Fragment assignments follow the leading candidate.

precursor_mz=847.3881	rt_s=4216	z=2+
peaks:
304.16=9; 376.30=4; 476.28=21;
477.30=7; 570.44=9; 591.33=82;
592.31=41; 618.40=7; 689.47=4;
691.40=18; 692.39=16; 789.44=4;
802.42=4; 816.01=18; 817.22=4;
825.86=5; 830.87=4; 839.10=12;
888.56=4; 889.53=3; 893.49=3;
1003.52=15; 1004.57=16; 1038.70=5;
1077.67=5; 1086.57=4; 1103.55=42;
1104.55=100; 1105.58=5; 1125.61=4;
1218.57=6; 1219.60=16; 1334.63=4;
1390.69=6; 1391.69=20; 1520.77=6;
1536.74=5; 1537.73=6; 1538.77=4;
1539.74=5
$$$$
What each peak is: 304.16 [y2], 691.40 [y5], 1103.55 [y9], 1218.57 [y10], 476.28 [b2], 591.33 [b3], 789.44 [b5], 888.56 [b6], 1003.52 [b7], 1390.69 [b10], 1086.57 [y9-NH3], 477.30 [b2 iso1], 592.31 [b3 iso1]
Likeliest peptide: (tmt)-MDDPTVN(deam)WSNER
Confidence: 0.95
Formula: C68[13C]4H109N18[15N]O26S; Calculated monoisotopic mass: 1692.7616 Da; Precursor mass error: +0.0 ppm; Explained intensity: 47%; Bond coverage: 6 of 11; Protein match: Eukaryotic peptide chain release factor GTP-binding subunit ERF3A (GSPT1, P15170); Position in protein: 222-233; Species: Homo sapiens; Residues whose order the peaks leave open: M1-D2, P4-T5, W8-N10, E11-R12

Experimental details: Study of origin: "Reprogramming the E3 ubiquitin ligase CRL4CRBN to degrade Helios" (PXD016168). Biological source: Homo sapiens. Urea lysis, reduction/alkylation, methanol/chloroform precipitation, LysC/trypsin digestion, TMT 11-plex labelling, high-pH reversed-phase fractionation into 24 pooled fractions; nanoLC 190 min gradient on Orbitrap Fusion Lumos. Sample conditions: run type: fraction series; strain: Jurkat; material: cells; health: T-cell acute lymphoblastic leukemia cell line; time: 4 hours; tmt channels: vehicle (DMSO) x3, ALV1 1 µM, ALV2 1 µM; fraction: 22. Digestion: trypsin. Recorded with CID fragmentation (instrument: Orbitrap Fusion Lumos). Fragments were measured at unit resolution, so match them within 0.5 m/z.